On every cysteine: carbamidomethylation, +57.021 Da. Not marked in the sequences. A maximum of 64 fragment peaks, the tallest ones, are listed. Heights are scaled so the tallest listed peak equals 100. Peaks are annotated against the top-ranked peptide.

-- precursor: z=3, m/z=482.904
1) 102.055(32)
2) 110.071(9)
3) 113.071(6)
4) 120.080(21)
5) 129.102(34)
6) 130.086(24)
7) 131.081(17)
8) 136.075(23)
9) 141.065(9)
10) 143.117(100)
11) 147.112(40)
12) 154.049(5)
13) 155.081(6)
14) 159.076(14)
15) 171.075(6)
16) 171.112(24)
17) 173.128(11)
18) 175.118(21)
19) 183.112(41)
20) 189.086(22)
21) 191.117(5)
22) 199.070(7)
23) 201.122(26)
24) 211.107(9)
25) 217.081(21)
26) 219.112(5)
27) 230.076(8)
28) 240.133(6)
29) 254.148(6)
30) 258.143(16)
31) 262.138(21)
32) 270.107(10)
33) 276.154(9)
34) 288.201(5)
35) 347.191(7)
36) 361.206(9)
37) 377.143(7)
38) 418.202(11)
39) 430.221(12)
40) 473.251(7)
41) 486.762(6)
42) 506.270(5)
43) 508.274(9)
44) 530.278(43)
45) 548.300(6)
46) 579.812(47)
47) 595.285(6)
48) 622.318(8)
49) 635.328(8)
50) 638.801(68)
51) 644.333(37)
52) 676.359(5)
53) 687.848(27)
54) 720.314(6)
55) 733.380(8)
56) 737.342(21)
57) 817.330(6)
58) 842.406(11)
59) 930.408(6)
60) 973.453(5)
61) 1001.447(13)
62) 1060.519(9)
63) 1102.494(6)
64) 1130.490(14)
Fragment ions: 102.055 E immonium, 129.102 y1-H2O, 130.086 y1-NH3, 143.117 a2, 147.112 y1, 171.112 b2, 240.133 b3-H2O, 258.143 b3, 276.154 y2, 347.191 y3, 473.251 y8 2+, 595.285 y10 2+, 638.801 y11 2+, 1060.519 y9
Possible sequences:
1. AVSEDEARELAEK - 90%
Modifications: none; Elemental formula: C59H99N17O25; Monoisotopic mass: 1445.6998 Da; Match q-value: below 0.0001; Source protein: small monomeric GTPase (RAB27A, A0A671YNP7); Protein positions: 142-154; Neutral mass: 1445.690 Da; Residues the ladder does not order: A1-V2, E6-L10

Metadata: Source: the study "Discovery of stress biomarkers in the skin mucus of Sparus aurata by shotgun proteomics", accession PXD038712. Sample from Sparus aurata. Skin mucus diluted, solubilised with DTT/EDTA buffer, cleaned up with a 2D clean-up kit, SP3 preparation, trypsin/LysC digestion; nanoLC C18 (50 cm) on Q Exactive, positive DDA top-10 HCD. The digest was prepared with trypsin. MS instrument: Q Exactive.